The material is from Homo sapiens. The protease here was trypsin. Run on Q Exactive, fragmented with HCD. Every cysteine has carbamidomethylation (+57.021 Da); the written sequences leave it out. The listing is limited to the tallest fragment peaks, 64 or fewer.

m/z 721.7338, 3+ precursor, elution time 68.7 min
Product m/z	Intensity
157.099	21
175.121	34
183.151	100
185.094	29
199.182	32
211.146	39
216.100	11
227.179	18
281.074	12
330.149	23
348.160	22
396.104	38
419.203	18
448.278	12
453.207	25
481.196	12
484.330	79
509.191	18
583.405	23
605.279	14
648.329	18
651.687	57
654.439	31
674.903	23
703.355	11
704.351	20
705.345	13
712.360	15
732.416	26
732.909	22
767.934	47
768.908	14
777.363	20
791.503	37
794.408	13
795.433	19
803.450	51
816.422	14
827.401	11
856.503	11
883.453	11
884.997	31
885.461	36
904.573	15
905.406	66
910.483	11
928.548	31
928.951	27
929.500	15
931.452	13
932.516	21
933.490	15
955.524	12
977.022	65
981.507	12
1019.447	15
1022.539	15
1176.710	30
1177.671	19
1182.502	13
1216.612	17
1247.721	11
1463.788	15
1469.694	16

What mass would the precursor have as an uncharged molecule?
The expression (m/z − 1.00728) × 3 evaluates to 2162.180 Da.

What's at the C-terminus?
Arginine, symbol R.

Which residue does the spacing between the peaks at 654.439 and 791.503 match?
The observed gap, 137.064, agrees with the residue mass of histidine (H), 137.059.

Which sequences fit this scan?
PLPSYAADTAGSQLHAVPVLR (very strong, 99%)

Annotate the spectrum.
y1: 175.121
a2: 183.151
b2: 211.146
internal-AGS: 216.100
internal-PSY-H2O: 330.149
internal-PSY: 348.160
y4: 484.330
y5: 583.405
y19^3: 651.687
y6: 654.439
y13^2: 674.903
y14^2: 732.416
y15^2: 767.934
y7: 791.503
y16^2: 803.450
y17^2: 884.997
y8: 904.573
b19-H2O^2: 929.500
y19^2: 977.022
y11: 1176.710
y12: 1247.721
y14: 1463.788